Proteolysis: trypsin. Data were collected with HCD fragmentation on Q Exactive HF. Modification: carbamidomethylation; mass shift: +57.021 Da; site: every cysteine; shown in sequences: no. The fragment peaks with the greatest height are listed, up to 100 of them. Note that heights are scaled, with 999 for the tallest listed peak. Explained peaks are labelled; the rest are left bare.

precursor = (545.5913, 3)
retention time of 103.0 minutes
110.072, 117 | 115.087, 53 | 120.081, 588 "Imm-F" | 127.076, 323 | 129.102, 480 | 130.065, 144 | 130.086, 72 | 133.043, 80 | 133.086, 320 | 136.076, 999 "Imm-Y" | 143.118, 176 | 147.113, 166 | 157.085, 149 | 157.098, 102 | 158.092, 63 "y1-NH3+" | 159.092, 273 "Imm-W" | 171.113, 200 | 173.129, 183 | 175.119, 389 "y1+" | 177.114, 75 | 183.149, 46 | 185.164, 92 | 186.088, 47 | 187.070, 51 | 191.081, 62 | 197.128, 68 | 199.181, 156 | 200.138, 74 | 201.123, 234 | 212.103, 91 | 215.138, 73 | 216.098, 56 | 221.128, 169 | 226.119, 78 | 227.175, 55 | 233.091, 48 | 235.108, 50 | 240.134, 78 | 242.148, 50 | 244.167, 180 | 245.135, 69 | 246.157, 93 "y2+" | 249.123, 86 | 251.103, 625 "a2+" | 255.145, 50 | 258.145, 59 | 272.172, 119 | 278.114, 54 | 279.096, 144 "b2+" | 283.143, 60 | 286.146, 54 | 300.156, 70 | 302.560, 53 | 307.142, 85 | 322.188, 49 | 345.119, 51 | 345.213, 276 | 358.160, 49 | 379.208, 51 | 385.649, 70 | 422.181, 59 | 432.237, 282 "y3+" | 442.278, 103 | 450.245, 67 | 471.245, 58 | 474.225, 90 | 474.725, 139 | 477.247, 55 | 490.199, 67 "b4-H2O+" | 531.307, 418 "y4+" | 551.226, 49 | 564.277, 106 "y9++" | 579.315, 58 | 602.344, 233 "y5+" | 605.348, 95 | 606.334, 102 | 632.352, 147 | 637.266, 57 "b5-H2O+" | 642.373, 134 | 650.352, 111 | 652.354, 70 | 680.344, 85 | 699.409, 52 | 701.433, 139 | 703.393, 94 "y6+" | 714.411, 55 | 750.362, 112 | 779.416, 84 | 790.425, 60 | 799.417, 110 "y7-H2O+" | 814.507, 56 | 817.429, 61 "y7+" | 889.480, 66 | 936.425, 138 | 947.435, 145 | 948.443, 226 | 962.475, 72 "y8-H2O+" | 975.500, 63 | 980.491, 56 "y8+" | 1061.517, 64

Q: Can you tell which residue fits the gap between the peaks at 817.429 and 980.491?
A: The observed gap, 163.062, agrees with the residue mass of tyrosine (Y), 163.063.

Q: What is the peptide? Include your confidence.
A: DYQTFYNTAVWAR (confident)

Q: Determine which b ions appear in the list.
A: b2.

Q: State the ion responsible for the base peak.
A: m/z 136.076 is identified as Imm-Y, representing the immonium ion of tyrosine.